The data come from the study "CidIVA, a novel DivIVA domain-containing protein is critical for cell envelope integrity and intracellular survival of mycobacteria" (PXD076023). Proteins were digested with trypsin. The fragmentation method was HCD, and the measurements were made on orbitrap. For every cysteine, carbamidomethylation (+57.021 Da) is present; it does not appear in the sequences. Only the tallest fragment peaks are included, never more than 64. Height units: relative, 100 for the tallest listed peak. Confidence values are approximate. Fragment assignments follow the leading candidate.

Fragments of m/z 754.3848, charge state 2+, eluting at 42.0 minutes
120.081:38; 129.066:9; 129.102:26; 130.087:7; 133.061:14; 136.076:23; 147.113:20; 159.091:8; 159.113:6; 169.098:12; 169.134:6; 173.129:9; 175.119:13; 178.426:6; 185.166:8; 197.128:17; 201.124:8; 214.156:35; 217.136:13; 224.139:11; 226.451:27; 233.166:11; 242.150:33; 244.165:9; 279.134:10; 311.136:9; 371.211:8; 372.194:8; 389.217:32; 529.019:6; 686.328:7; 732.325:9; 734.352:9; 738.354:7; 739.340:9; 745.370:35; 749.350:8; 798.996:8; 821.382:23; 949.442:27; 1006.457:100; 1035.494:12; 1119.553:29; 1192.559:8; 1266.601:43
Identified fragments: 175.119: y1, 734.352: y6, 821.382: y7, 949.442: y9, 1006.457: y10, 1119.553: y11, 1266.601: y12, 242.150: b2, 389.217: b3, 224.139: b2-H2O, 371.211: b3-H2O, 372.194: b3-NH3, 214.156: a2, 745.370: prec-H2O++, 129.066: int(GA), 120.081: Imm-F
Top hit: QLFLGGASGMELER, probability 0.99
PTMs: none; Monoisotopic mass: 1506.7501 Da; Error: +3.3 ppm; Cleavages seen: 7 of 13; Order taken from the database: Q1-L2, G6-A7, G9-E13